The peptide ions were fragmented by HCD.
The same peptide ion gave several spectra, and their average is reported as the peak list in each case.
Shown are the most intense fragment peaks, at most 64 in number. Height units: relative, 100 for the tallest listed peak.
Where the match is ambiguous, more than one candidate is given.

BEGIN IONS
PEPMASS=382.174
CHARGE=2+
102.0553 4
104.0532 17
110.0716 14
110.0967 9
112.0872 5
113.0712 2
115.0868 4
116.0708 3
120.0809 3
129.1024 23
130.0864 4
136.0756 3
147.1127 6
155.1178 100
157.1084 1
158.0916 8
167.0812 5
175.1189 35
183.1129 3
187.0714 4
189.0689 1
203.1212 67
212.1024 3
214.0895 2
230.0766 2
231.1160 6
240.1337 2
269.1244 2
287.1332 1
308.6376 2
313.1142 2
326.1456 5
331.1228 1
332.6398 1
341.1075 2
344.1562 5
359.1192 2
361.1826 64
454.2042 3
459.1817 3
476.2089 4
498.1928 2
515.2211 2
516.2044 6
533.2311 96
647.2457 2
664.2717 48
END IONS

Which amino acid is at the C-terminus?
Arginine [R].

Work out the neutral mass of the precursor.
Computed: 762.333 Da. Method: (m/z − 1.00728) × 2.

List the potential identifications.
VMGDGER
P(correct): 99%
Alternative assignments: none

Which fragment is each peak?
y1 at 175.1189, y3 at 361.1826, y4 at 476.2089, y5 at 533.2311, y6 at 664.2717, y6(2+) at 332.6398, b2 at 231.1160, y1-H2O at 157.1084, y1-NH3 at 158.0916, y2-NH3 at 287.1332, y3-NH3 at 344.1562, y4-NH3 at 459.1817, y5-H2O at 515.2211, y5-NH3 at 516.2044, y6-NH3 at 647.2457, a2 at 203.1212, int(GE) at 187.0714, int(MG) at 189.0689, int(GDG) at 230.0766, int(GDGE) at 359.1192, immonium E at 102.0553, immonium M at 104.0532, immonium R-NH3 at 112.0872

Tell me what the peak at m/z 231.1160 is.
Assignment for m/z 231.1160: b2, i.e. the first 2 residues (VM), charge 1+.

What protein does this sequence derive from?
Aspartate--ammonia ligase (asnA, P00963), residues 122 to 128.